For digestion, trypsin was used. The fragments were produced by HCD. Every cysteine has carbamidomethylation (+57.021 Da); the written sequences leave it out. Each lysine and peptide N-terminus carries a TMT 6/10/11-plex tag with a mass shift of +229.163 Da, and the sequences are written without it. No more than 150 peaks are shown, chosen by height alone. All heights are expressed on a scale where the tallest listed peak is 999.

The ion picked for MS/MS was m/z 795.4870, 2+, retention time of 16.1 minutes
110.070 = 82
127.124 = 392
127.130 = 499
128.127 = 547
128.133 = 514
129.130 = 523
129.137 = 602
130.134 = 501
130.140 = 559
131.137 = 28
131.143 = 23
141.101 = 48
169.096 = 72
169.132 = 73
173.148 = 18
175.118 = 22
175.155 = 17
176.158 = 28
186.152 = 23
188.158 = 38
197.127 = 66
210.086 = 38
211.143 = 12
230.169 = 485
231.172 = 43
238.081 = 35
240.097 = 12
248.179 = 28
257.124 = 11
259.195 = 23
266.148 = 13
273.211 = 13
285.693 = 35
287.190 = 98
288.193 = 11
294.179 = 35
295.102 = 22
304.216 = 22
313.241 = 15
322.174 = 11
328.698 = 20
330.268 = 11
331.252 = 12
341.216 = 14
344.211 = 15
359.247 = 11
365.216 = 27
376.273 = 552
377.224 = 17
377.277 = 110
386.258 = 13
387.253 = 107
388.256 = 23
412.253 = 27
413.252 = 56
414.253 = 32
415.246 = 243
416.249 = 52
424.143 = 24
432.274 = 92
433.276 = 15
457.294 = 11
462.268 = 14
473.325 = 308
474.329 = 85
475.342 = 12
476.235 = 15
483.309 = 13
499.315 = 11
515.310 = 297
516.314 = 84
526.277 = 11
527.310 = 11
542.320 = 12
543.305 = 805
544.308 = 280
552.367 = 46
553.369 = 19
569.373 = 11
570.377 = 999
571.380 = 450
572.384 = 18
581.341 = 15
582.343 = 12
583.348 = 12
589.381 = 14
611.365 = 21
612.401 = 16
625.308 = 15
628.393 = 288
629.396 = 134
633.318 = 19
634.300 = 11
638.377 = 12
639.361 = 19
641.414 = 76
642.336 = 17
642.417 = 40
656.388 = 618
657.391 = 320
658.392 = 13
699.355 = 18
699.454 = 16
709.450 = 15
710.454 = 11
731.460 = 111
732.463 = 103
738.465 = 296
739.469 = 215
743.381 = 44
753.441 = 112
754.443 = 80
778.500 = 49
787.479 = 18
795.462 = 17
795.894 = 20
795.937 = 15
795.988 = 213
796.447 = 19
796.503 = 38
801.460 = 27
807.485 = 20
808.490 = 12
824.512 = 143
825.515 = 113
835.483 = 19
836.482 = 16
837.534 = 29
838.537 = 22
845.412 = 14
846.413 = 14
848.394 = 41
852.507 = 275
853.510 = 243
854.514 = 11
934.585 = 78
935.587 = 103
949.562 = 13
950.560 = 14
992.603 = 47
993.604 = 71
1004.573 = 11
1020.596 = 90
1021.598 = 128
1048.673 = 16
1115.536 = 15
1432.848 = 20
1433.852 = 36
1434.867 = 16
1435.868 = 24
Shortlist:
1. GQQLPVPAPPK 99%
Modifications: only the fixed ones
Elemental formula: C68[13C]8H126N16[15N]2O18
Monoisotopic mass: 1588.9707 Da
Precursor mass error: -7.0 ppm
Backbone bonds with an ion: 10 of 10
Precursor neutral mass: 1588.959 Da
Residues the ladder does not order: none
Labelled peaks: 376.273 y1, 473.325 y2, 570.377 y3, 641.414 y4, 738.465 y5, 837.534 y6, 934.585 y7, 287.190 b1, 415.246 b2, 543.305 b3, 656.388 b4, 753.441 b5, 852.507 b6, 949.562 b7, 1020.596 b8, 359.247 y1-NH3, 552.367 y3-H2O, 526.277 b3-NH3, 638.377 b4-H2O, 639.361 b4-NH3, 835.483 b6-NH3, 259.195 a1, 387.253 a2, 515.310 a3, 628.393 a4, 824.512 a6, 992.603 a8, 141.101 internal PA-CO, 169.096 internal PA, 169.132 internal PV-CO, 197.127 internal PV, 211.143 internal LP, 257.124 internal QQ, 266.148 internal PAP, 294.179 internal PVP, 365.216 internal PVPA, 462.268 internal PVPAP, 230.169 cleaved tag, 127.124 reporter, 127.130 reporter, 128.127 reporter, 128.133 reporter, 129.130 reporter, 129.137 reporter, 130.134 reporter, 130.140 reporter, 131.137 reporter, 131.143 reporter, 231.172 cleaved tag M+1, 288.193 b1 M+1, 377.277 y1 M+1, 388.256 a2 M+1, 416.249 b2 M+1, 474.329 y2 M+1, 516.314 a3 M+1, 544.308 b3 M+1, 553.369 y3-H2O M+1, 571.380 y3 M+1, 572.384 y3 M+2, 629.396 a4 M+1, 642.417 y4 M+1, 657.391 b4 M+1, 658.392 b4 M+2, 739.469 y5 M+1, 754.443 b5 M+1, 825.515 a6 M+1, 836.482 b6-NH3 M+1, 838.537 y6 M+1, 853.510 b6 M+1, 854.514 b6 M+2, 950.560 b7 M+1